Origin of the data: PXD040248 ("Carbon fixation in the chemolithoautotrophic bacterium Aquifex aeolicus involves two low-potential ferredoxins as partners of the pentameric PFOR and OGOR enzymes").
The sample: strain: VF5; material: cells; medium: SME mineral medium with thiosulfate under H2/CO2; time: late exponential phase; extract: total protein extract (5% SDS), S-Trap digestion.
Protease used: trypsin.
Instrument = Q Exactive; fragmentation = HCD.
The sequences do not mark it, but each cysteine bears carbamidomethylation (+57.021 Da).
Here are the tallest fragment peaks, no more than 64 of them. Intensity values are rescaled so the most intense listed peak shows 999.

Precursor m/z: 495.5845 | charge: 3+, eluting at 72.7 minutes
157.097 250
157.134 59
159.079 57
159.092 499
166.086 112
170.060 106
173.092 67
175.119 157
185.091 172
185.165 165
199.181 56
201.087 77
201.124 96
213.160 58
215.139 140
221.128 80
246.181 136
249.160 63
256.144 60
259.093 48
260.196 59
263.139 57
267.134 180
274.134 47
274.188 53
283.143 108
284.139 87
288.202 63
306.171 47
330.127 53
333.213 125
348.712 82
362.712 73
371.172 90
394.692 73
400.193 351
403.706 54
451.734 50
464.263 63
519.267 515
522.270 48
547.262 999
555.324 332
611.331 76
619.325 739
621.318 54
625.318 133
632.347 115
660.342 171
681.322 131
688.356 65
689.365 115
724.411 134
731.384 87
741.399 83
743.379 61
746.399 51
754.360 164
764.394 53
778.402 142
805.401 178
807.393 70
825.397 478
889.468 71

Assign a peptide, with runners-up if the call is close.
RENFIAEEYSVK
Certainty: near certain, 99%

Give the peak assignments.
246.181	y2
274.134	b4^2
330.127	int. AEE
333.213	y3
400.193	b3
519.267	a4
547.262	b4
625.318	y5
632.347	a5
660.342	b5
731.384	b6
754.360	y6
807.393	y7-H2O
825.397	y7
Likely co-fragmented peptide: SPWPSM[Oxidation]LR/2 at m/z 495.25, with y1 175.119, b2 185.091, y2 288.202, b3 371.172, y4 522.270, y5 619.325, y6 805.401